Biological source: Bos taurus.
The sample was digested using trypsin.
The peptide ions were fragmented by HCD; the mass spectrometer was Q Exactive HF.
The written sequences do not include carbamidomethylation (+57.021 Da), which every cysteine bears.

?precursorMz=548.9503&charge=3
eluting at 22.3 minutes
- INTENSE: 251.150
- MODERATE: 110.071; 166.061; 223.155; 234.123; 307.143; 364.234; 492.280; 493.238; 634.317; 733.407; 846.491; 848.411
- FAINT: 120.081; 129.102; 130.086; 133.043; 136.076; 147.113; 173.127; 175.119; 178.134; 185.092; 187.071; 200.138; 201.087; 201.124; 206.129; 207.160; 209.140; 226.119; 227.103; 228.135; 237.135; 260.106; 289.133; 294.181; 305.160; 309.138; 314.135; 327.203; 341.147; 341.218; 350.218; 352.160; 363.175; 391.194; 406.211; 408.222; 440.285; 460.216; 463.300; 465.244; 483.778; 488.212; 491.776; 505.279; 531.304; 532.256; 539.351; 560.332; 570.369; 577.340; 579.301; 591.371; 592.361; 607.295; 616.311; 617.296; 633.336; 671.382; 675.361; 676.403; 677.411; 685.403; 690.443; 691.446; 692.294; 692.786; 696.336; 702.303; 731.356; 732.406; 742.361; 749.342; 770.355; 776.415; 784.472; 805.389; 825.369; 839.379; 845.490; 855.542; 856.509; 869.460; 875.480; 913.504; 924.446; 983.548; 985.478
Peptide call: HAGPPFYVTDGEVKK
Estimated probability: 90%
Calculated monoisotopic mass: 1643.8308 Da
Error: -1.0 ppm
Intensity explained: 13%
Bonds covered: 7 of 14
Assignments:
mz,ion
110.071,imm H
120.081,imm F
129.102,y1-H2O
130.086,y1-NH3
136.076,imm Y
147.113,y1
363.175,b4
560.332,y5
579.301,a6
607.295,b6
675.361,y6
742.361,a7
770.355,b7
776.415,y7
875.480,y8